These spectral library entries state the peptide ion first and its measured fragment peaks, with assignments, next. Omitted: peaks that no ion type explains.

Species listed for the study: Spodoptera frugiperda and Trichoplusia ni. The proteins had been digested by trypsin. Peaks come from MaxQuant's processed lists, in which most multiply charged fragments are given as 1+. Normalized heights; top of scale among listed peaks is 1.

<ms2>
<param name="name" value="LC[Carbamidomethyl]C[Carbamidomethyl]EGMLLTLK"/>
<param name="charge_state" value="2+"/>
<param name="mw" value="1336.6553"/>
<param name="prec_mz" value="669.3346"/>
<mzs>147.113 260.197 129.102 274.122 1064.549 133.043 361.244 775.475 904.518 130.086 246.127 474.328 347.102 587.411 478.142</mzs>
<intensities>1.00 0.82 0.78 0.77 0.74 0.71 0.70 0.65 0.61 0.47 0.45 0.40 0.35 0.29 0.20</intensities>
<annotation>"y(1)" "y(2)" "y(1)-H2O" "b(2)" "y(9)" "imm. C(cam)" "y(3)" "y(7)" "y(8)" "y(1)-NH3" "a(2)" "y(4)" "int C[Carbamidomethyl]EG" "y(5)" "int C[Carbamidomethyl]EGM"</annotation>
</ms2>
Probability correct: 99%

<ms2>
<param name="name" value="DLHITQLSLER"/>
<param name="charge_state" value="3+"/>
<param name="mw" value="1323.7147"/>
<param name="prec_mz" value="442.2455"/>
<mzs>504.278 366.177 175.119 417.246 110.072 304.162 562.298 479.261 201.124 617.362 580.311 251.150 708.369 287.135 690.358 197.128 158.092 348.168 223.156 552.314 215.139 728.396 243.133 691.346 112.088 486.265 487.256 599.355 451.266</mzs>
<intensities>1.00 0.61 0.55 0.35 0.33 0.26 0.26 0.25 0.25 0.24 0.16 0.15 0.14 0.09 0.09 0.08 0.08 0.08 0.07 0.05 0.05 0.03 0.03 0.03 0.03 0.03 0.03 0.03 0.03</intensities>
<annotation>"y(4)" "b(3)" "y(1)" "y(3)" "imm. H" "y(2)" "b(5)-H2O" "b(4)" "a(2)" "y(5)" "b(5)" "int LH" "b(6)" "y(2)-NH3" "b(6)-H2O" "int IT-H2O" "y(1)-NH3" "b(3)-H2O" "int LH-CO" "a(5)" "int IT" "y(6)-NH3" "int LE" "b(6)-NH3" "imm. R-NH3" "y(4)-H2O" "y(4)-NH3" "y(5)-H2O" "a(4)"</annotation>
</ms2>
Probability correct: 99%

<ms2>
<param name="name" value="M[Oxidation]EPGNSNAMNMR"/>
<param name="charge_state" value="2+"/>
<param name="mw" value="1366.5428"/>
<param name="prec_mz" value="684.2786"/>
<mzs>1091.472 249.091 994.419 175.119 1074.446 823.355 622.280 736.325 551.244 937.396 155.081 277.085 259.075 269.124 420.204 306.159 213.087 977.388 310.138 127.087 356.158 158.093</mzs>
<intensities>1.00 0.29 0.27 0.22 0.21 0.17 0.13 0.13 0.12 0.12 0.11 0.10 0.10 0.09 0.07 0.05 0.04 0.04 0.04 0.03 0.03 0.03</intensities>
<annotation>"y(10)" "a(2)" "y(9)" "y(1)" "y(10)-NH3" "y(7)" "y(5)" "y(6)" "y(4)" "y(8)" "int PG" "b(2)" "b(2)-H2O" "int PGN" "y(3)" "y(2)" "b(2)-CH4SO" "y(9)-NH3" "b(3)-CH4SO" "int PG-CO" "int PGNS" "y(1)-NH3"</annotation>
</ms2>
Probability correct: 99%

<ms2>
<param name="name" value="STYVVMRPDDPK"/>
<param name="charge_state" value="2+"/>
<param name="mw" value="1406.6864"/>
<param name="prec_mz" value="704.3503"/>
<mzs>244.166 1164.535 136.076 129.102 147.113 334.140 226.155 1049.508 957.482 352.150 130.086 451.219 858.413 1056.552 189.087 837.428 235.144 161.092 263.139 1219.615 550.287 171.076 227.139 423.224 484.213 328.113</mzs>
<intensities>1.00 0.89 0.40 0.28 0.28 0.22 0.21 0.13 0.10 0.10 0.08 0.08 0.06 0.06 0.06 0.05 0.05 0.05 0.03 0.03 0.03 0.02 0.02 0.02 0.02 0.02</intensities>
<annotation>"y(2)" "b(10)" "imm. Y" "y(1)-H2O" "y(1)" "b(3)-H2O" "y(2)-H2O" "b(9)" "y(8)" "b(3)" "y(1)-NH3" "b(4)" "y(7)" "y(9)" "b(2)" "b(7)" "int YV-CO" "a(2)" "int YV" "y(10)" "b(5)" "b(2)-H2O" "y(2)-NH3" "a(4)" "int RPDD" "int PDD"</annotation>
</ms2>
Probability correct: 99%

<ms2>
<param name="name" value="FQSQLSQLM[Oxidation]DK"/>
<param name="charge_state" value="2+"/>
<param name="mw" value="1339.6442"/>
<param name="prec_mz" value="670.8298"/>
<mzs>120.081 276.134 1001.525 259.108 216.098 737.348 673.351 409.174 1065.523 329.182 522.259 850.433 262.140 458.261 147.113 129.102 345.176 363.166 198.087 242.150 650.317 311.171 130.086 1175.573 633.292 248.139 914.492 961.465 586.317 376.152</mzs>
<intensities>1.00 0.29 0.18 0.17 0.15 0.14 0.12 0.11 0.11 0.09 0.09 0.07 0.07 0.06 0.05 0.05 0.04 0.04 0.03 0.03 0.03 0.03 0.03 0.03 0.02 0.02 0.02 0.02 0.02 0.02</intensities>
<annotation>"imm. F" "b(2)" "y(9)-CH4SO" "b(2)-NH3" "int QS" "y(6)" "y(6)-CH4SO" "y(3)" "y(9)" "int SQL" "y(4)" "y(7)" "y(2)" "y(4)-CH4SO" "y(1)" "y(1)-H2O" "y(3)-CH4SO" "b(3)" "int QS-H2O" "int QL" "y(5)" "int SQL-H2O" "y(1)-NH3" "y(10)-H2O" "y(5)-NH3" "a(2)" "y(8)-CH4SO" "y(8)-NH3" "y(5)-CH4SO" "int LM[Oxidation]D"</annotation>
</ms2>
Probability correct: 99%